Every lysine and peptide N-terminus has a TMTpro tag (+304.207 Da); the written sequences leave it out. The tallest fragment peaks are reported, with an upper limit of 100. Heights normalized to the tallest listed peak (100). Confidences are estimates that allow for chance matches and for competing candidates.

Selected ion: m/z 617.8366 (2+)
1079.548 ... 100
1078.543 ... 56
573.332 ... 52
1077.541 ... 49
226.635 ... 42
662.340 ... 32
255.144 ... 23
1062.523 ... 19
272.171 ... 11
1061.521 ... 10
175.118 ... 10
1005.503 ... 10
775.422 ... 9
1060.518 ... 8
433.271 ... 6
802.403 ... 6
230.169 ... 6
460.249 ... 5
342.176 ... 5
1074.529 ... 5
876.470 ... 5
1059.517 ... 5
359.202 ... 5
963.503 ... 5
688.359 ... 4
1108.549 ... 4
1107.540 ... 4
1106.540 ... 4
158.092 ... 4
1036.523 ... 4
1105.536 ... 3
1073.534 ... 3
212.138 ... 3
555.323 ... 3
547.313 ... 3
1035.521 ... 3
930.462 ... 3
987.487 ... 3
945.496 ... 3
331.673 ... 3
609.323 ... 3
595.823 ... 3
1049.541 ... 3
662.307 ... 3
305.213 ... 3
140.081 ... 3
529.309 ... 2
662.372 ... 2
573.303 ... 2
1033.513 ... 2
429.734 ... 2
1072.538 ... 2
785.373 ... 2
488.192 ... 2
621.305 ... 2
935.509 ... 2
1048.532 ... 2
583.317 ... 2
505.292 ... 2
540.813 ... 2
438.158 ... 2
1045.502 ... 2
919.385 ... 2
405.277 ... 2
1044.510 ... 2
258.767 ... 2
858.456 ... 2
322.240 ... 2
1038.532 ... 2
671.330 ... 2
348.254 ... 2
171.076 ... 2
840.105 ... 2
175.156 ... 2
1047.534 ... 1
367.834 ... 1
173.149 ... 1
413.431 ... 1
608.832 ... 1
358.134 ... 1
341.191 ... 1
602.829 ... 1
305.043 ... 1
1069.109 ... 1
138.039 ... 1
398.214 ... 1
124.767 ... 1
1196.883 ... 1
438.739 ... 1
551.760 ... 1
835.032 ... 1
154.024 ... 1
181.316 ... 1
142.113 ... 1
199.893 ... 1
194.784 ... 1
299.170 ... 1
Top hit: QNDLTSPR
Confidence: 0.99
Modified residues: only the fixed ones
Molecular formula: C45[13C]7H88N14[15N]2O18
Calculated mass: 1233.6638 Da
Cleavages seen: 7 of 7
Explained peaks: 573.332 y5; 662.340 b3; 255.144 y2-NH3; 272.171 y2; 175.118 y1; 775.422 b4; 433.271 b1; 802.403 y7; 460.249 y4; 342.176 y3-NH3; 876.470 b5; 359.202 y3; 963.503 b6; 688.359 y6; 158.092 y1-NH3; 555.323 y5-H2O; 547.313 b2; 945.496 b6-H2O; 609.323 prec-NH3++; 305.213 whole tag; 785.373 y7-NH3; 935.509 a6; 405.277 a1; 858.456 b5-H2O; 671.330 y6-NH3; 608.832 prec-H2O++; 341.191 y3-H2O

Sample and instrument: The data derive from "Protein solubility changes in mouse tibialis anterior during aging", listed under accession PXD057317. The biological source of the sample is Mus musculus. The sample: material: tibialis anterior muscle; fraction: 42. The protease here was trypsin. How were the spectra acquired? On Orbitrap Exploris 480, using HCD.